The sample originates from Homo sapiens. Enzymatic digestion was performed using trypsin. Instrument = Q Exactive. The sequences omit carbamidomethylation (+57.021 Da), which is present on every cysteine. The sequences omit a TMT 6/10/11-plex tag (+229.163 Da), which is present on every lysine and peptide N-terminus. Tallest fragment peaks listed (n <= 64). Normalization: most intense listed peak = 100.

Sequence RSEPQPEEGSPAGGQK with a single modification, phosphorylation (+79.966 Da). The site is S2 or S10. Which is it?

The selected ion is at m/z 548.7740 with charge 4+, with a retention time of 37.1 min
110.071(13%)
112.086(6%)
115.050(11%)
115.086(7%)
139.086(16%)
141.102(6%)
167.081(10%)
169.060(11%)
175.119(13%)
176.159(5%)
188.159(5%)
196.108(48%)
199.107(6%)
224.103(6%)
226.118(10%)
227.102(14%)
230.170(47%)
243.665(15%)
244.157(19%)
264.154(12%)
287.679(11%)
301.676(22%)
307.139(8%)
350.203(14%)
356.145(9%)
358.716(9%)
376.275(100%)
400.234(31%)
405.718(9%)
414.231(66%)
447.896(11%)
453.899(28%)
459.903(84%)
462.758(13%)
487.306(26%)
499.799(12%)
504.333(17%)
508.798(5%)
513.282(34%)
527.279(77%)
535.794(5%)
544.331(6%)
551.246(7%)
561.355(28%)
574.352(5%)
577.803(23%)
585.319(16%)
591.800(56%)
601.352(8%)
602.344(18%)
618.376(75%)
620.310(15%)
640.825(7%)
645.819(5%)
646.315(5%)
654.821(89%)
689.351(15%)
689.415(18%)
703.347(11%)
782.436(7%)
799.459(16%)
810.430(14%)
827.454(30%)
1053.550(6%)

The site of modification is S10; the peptide is RSEPQPEEGS(ph)PAGGQK. On the basis of b5²⁺ at 414.231, b7²⁺ at 527.279 and b8²⁺ at 591.800, the site that fits is S10, not S2.

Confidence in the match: 99%
Peak labels: 112.086 -> imm R-NH3 | 115.050 -> internal-GG | 199.107 -> internal-EP-CO | 226.118 -> internal-PQ | 227.102 -> internal-EP | 230.170 -> whole tag | 244.157 -> y2-NH3²⁺ | 301.676 -> b3²⁺ | 350.203 -> b4²⁺ | 356.145 -> internal-PEE | 376.275 -> y1 | 405.718 -> b5-NH3²⁺ | 414.231 -> b5²⁺ | 462.758 -> b6²⁺ | 487.306 -> y2-NH3 | 504.333 -> y2 | 527.279 -> b7²⁺ | 544.331 -> y3-NH3 | 561.355 -> y3 | 574.352 -> a3 | 585.319 -> b3-NH3 | 591.800 -> b8²⁺ | 601.352 -> y4-NH3 | 602.344 -> b3 | 618.376 -> y4 | 620.310 -> b9²⁺ | 654.821 -> b10-H3PO4²⁺ | 689.415 -> y5 | 703.347 -> b11-H3PO4²⁺ | 799.459 -> a5 | 810.430 -> b5-NH3 | 827.454 -> b5 | 1053.550 -> b7